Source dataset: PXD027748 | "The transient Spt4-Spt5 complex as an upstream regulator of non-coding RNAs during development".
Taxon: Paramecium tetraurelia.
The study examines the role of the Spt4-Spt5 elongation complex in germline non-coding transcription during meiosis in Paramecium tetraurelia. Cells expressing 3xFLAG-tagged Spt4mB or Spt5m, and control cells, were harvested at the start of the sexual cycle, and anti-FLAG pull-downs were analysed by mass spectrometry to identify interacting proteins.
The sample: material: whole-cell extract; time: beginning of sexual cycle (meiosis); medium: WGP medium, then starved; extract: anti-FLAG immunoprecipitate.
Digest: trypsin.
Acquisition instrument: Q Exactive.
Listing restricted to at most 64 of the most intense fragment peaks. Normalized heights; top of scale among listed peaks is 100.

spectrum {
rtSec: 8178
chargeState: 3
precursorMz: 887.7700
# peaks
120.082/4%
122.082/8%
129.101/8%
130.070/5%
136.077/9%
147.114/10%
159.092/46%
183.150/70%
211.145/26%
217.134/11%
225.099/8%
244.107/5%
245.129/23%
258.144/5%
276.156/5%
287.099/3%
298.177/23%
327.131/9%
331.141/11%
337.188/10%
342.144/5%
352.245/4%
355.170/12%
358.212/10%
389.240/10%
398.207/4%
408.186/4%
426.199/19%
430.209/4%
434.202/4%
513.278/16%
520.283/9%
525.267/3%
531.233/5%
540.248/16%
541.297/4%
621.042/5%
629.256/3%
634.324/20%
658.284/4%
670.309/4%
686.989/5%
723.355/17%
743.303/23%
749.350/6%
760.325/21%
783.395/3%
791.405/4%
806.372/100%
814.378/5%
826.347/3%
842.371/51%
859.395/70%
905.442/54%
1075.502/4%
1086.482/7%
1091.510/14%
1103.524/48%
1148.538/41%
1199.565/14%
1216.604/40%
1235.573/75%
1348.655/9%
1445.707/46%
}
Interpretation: VGYNPDNVPFIPISGWVGDNMLEK, probability 99%
Modified residues: none
Chemical formula: C122H181N29O36S
Theoretical neutral mass: 2660.2945 Da
Mass error: -2.4 ppm
Matched intensity: 88%
Measured neutral mass: 2660.288 Da
Order taken from the database: V1-N4, P5-N7, P9-F10
Ions assigned:
y1: 147.114
y2: 276.156
y3: 389.240
y4: 520.283
y5: 634.324
y6: 749.350
y7: 806.372
y8: 905.442
y9: 1091.510
y10: 1148.538
y11: 1235.573
y12: 1348.655
y13: 1445.707
y13 2+: 723.355
b4: 434.202
b7: 760.325
b8: 859.395
b10: 1103.524
b11: 1216.604
y2-H2O: 258.144
y2-NH3 2+: 130.070
b6-NH3: 629.256
b7-NH3: 743.303
b8-NH3: 842.371
b10-NH3: 1086.482
b11-NH3: 1199.565
a2: 129.101
int IP-CO: 183.150
int IP: 211.145
int PF-CO: 217.134
int GW: 244.107
int PF: 245.129
int GDN: 287.099
int PIS: 298.177
int NPD: 327.131
int SGW: 331.141
int PFI: 358.212
int PDNV: 426.199
int SGWV: 430.209
imm. F: 120.082
imm. Y: 136.077
imm. W: 159.092